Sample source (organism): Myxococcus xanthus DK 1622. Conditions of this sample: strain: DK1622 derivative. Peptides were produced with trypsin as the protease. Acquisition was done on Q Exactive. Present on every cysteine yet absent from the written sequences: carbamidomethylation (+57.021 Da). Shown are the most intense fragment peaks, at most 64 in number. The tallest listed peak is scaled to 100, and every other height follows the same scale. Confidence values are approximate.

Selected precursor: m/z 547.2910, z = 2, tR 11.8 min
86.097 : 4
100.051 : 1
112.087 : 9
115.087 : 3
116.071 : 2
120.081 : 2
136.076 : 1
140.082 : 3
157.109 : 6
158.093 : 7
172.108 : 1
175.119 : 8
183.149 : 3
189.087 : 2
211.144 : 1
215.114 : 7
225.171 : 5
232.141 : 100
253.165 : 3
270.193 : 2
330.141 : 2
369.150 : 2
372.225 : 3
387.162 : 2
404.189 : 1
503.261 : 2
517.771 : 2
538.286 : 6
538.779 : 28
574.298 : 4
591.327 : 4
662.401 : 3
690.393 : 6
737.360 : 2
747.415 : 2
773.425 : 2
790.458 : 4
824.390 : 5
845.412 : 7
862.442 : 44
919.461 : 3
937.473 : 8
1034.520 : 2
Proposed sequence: RLSYAVGDGR
Certainty: 0.99
Mods: none; Molecular formula: C46H76N16O15; Theoretical neutral mass: 1092.5676 Da; Intensity explained: 88%; Bonds covered: 9 of 9; Source protein: Cyclic nucleotide-binding domain protein (MXAN_6248, Q1CYZ6); Residues: 63-72; Organism: Myxococcus xanthus; Residues the ladder does not order: none
Peak assignments: immonium L/I 86.10; immonium R-NH3 112.09; immonium Y 136.08; y1-H2O 157.11; y1-NH3 158.09; y1 175.12; y2-NH3 215.11; y2 232.14; b2-NH3 253.17; b2 270.19; y3-NH3 330.14; y4-NH3 387.16; y4 404.19; y5 503.26; parent-H2O++ 538.29; parent-NH3++ 538.78; y6 574.30; b5 591.33; a6 662.40; b6 690.39; y7 737.36; b7 747.42; y8 824.39; b8-NH3 845.41; b8 862.44; b9 919.46; y9 937.47